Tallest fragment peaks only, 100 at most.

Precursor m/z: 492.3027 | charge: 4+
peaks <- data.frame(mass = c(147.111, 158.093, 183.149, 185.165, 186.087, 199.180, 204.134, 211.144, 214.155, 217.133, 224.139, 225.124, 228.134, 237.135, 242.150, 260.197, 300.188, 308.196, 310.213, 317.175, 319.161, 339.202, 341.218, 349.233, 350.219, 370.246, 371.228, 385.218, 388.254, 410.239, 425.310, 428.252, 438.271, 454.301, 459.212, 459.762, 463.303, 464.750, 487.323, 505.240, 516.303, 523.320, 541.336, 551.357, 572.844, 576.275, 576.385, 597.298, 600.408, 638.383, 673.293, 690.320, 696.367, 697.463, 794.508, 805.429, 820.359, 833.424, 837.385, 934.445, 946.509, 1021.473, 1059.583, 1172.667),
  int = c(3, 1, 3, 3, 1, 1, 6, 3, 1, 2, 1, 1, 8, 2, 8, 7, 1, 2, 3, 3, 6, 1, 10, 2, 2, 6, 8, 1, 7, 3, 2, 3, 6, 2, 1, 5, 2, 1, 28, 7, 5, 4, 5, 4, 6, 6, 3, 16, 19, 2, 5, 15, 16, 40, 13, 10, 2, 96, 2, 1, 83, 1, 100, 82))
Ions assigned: y(1)+ 147.11, internal LP-CO 183.15, internal LP 211.14, internal QL-CO 214.16, internal VQ 228.13, internal VH 237.14, internal QL 242.15, y(2)+ 260.20, internal LPP 308.20, internal PLV 310.21, internal LVQ 341.22, y(6)++ 349.23, internal VHI 350.22, y(3)-H2O+ 370.25, y(3)-NH3+ 371.23, b(3)+ 385.22, y(3)+ 388.25, internal PLVQ 438.27, y(8)++ 454.30, internal VHIL 463.30, b(8)-H2O++ 464.75, y(4)+ 487.32, internal PLVQL 551.36, b(5)+ 597.30, y(5)+ 600.41, b(6)+ 696.37, y(6)+ 697.46, y(7)+ 794.51, a(7)+ 805.43, b(7)+ 833.42, b(8)+ 946.51, b(9)+ 1059.58, b(10)+ 1172.67
Ranking:
1. VREPDVHILLPPLVQLK [99%]
Modifications: none | Elemental formula: C92H156N24O23 | Intensity explained: 85% | Bonds covered: 13 of 16 | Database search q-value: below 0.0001 | Taxon: Sordaria macrospora | Order taken from the database: V1-E3, P4-D5

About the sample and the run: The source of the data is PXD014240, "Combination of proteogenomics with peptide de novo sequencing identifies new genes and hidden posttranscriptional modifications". Sample: Sordaria macrospora. Conditions of this sample: strain: R19027 (wild type); genotype: wild type; genome: PRJNA391581; material: mycelium; time: 7 days; medium: BMM liquid medium; method: trypsin digestion, pH 8. Proteolytic enzyme: trypsin.